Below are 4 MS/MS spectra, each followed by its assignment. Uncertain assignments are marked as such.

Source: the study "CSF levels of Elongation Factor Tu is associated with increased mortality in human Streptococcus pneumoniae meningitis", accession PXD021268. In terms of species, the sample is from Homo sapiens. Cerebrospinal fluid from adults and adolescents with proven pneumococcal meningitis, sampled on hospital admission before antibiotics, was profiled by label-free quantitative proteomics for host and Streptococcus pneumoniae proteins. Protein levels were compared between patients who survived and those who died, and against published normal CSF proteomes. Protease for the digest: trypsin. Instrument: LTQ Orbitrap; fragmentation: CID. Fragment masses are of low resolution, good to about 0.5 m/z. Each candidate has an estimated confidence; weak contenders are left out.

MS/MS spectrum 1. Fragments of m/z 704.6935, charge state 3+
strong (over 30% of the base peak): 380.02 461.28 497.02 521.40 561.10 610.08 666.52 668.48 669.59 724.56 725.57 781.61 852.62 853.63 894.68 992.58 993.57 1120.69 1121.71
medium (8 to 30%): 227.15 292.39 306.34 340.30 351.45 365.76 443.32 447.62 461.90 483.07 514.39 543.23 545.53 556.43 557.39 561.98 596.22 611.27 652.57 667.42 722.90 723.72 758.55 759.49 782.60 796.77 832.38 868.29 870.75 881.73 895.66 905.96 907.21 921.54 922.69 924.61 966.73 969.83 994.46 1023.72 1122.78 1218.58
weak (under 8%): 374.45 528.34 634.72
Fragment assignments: 521.40: y4; 668.48: y5; 781.61: y6; 894.68: y7; 1023.72: y8; 1120.69: y9; 561.10: y9²⁺; 881.73: y14²⁺; 306.34: b4²⁺; 758.55: b5; 380.02: b5²⁺; 921.54: b6; 461.28: b6²⁺; 992.58: b7; 497.02: b7²⁺; 545.53: b8²⁺; 1218.58: b9; 610.08: b9²⁺; 666.52: b10²⁺; 722.90: b11²⁺; 796.77: b12²⁺; 969.83: b15²⁺; 669.59: y5+i; 759.49: b5+i; 782.60: y6+i; 895.66: y7+i; 922.69: b6+i; 993.57: b7+i; 1121.71: y9+i
Leading candidate: (+57.02)-RHPYFYAPELLFFAKR
Probability: 40%
Also possible: RH(+57.02)PYFYAPELLFFAKR (30%); another sequence or form (30%)

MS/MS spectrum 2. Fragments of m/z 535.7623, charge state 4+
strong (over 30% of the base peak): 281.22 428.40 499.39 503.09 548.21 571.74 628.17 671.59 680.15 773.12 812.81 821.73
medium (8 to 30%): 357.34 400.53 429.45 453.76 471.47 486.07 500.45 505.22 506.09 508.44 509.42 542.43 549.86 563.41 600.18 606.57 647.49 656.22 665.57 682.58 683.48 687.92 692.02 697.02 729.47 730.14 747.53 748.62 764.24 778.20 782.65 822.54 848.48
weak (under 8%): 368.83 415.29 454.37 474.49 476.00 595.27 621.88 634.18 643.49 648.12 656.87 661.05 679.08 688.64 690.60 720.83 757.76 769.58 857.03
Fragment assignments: 549.86: y9²⁺; 606.57: y10²⁺; 680.15: y11²⁺; 729.47: y12²⁺; 773.12: y13²⁺; 821.73: y14²⁺; 857.03: y15²⁺; 357.34: b3; 428.40: b4; 499.39: b5; 683.48: b7; 782.65: b8; 595.27: b11²⁺; 812.81: b15²⁺; 429.45: b4+i; 500.45: b5+i
Leading candidate: RTVAAPSVFIFPPSDEQLK + a calcium ion in place of two protons (+37.947 Da) (site open)
Probability: 90%

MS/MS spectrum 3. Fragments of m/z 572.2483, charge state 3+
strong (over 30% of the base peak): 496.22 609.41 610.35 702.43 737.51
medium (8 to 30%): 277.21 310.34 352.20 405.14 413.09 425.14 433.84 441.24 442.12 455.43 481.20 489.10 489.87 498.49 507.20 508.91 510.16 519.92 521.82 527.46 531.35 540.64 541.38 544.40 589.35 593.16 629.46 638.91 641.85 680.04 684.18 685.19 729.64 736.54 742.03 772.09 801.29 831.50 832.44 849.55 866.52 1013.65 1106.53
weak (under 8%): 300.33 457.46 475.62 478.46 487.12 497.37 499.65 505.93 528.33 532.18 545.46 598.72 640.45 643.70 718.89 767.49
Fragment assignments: 310.34: y2; 496.22: y4; 609.41: y5; 737.51: y6; 866.52: y7; 433.84: y7²⁺; 1013.65: y8; 507.20: y8²⁺; 300.33: b2; 589.35: b4; 702.43: b5; 849.55: b6; 489.87: b7²⁺; 1106.53: b8; 638.91: b10²⁺; 478.46: y4-H2O; 497.37: y4+i
Leading candidate: (+57.02)-QNC(+57.02)ELFEQLGEYK
Probability: 70%
Also possible: another sequence or form (30%)

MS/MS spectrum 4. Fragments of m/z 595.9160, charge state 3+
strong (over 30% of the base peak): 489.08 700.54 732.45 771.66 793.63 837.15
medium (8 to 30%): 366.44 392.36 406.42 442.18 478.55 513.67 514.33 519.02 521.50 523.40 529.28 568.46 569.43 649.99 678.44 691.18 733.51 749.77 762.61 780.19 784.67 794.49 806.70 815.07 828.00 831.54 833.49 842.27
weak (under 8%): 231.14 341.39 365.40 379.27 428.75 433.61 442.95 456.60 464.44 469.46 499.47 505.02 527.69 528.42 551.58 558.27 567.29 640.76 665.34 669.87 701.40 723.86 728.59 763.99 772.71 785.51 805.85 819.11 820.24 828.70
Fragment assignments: 406.42: y3; 569.43: y4; 732.45: y5; 831.54: y6; 649.99: y11²⁺; 700.54: y12²⁺; 793.63: y14²⁺; 837.15: y15²⁺; 392.36: b8²⁺; 478.55: b10²⁺; 691.18: b13²⁺; 806.70: b15²⁺; 519.02: b11-H2O²⁺; 733.51: y5+i
Leading candidate: LSSVTAADTAVYYC(+57.02)AR + a calcium ion in place of two protons (+37.947 Da) (site open)
Probability: 90%